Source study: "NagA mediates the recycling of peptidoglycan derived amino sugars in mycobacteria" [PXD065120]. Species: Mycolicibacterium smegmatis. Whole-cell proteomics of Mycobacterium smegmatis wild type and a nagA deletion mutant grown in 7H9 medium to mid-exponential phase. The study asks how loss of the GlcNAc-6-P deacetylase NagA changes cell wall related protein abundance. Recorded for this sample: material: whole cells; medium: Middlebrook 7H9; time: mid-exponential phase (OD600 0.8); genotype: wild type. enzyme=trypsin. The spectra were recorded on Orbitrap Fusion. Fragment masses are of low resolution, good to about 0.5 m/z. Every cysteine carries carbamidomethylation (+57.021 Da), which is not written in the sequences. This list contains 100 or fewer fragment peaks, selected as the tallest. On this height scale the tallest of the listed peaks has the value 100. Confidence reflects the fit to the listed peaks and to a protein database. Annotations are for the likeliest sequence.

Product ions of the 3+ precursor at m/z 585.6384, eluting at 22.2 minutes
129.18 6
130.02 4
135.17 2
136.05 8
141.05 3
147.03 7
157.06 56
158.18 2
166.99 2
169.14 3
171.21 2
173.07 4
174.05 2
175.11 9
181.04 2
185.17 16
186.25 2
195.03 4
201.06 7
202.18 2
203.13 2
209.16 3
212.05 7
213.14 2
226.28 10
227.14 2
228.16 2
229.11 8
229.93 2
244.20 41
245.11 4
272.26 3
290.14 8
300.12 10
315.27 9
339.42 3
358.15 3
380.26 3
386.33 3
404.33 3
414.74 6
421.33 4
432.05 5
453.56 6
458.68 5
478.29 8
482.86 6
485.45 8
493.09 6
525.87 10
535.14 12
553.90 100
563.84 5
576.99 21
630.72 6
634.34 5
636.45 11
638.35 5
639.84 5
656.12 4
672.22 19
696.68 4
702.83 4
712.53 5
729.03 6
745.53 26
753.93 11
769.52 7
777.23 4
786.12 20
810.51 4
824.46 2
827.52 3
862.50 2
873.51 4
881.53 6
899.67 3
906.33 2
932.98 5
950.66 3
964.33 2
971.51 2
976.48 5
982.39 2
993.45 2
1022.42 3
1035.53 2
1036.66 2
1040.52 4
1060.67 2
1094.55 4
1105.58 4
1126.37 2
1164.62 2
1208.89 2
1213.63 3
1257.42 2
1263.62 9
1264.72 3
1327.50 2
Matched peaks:
147.03	y1 +K
244.20	y2 +P
315.27	y3 +A
478.29	y4 +Y
745.53	y7 +PAV
873.51	y8 +K
636.45	y12²⁺
672.22	y13²⁺ +A
729.03	y14²⁺ +N
786.12	y15²⁺ +N
185.17	b2 +AI
129.18	y1-H2O
226.28	y2-H2O
157.06	a2
553.90	b11²⁺ or y11-H2O²⁺
136.05	immonium Y
Rank 1: AINNAM(+15.99)GGHKPAVYAPK
Chance of being right: 0.99
Other candidates: -
Theoretical neutral mass: 1753.8934 Da
Share of listed intensity explained: 49%
Bond coverage: 10 of 16
Protein match: 3-oxoacyl-[acyl-carrier-protein] synthase 2 (MSMEG_4328, A0R0B5)
Position in protein: 325-341
Measured neutral mass: 1753.893 Da